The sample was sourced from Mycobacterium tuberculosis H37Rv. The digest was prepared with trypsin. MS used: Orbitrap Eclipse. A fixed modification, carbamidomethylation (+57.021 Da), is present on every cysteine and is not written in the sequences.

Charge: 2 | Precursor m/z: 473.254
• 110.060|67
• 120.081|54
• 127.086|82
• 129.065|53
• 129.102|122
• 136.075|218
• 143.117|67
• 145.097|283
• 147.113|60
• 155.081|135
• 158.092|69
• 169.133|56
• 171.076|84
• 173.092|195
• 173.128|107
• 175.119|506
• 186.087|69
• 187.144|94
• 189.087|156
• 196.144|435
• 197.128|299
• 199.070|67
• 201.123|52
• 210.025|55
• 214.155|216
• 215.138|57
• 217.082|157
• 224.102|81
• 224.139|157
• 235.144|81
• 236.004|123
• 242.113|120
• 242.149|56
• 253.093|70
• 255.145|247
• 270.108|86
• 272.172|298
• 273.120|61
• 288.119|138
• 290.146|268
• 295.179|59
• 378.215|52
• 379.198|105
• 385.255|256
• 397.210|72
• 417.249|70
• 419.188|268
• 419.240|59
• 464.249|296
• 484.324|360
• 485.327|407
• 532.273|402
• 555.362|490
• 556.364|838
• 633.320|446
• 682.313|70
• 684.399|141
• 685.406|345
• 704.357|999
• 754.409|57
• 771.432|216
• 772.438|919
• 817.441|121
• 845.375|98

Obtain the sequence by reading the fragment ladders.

With m/z 473.254 and charge 2+, the precursor has a neutral mass of 944.493 Da.

y fragments, read from the C-terminus, starting with one water and one proton (19.018):
y1 175.119: +156.101 = R
y2 290.146: +115.027 = D
y3 419.188: +129.042 = E
y4 532.273: +113.085 = L/I
y5 633.320: +101.047 = T
y6 704.357: +71.037 = A
y7 817.441: +113.084 = L/I
Beyond the last y ion, up to the whole peptide (MH+): 128.06 = Q

Matched to QLATLEDR, 944.493 Da calc. Telling L from I takes more than these masses.

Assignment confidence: 0.99
Peak identities:
175.12	y(1)+ +R
290.15	y(2)+ +D
419.19	y(3)+ +E
532.27	y(4)+ +L
633.32	y(5)+ +T
704.36	y(6)+ +A
817.44	y(7)+ +L
242.15	b(2)+ +QL
158.09	y(1)-NH3+
273.12	y(2)-NH3+
224.14	b(2)-H2O+
295.18	b(3)-H2O+
397.21	b(4)-NH3+
214.16	a(2)+
464.25	prec-H2O++
Further peaks fit a co-eluting peptide: ATSEAVLPR/2 at m/z 472.26, with b(2)+ 173.09, y(2)+ 272.17, y(3)+ 385.26, y(4)+ 484.32, y(5)+ 555.36, y(6)+ 684.40, y(7)+ 771.43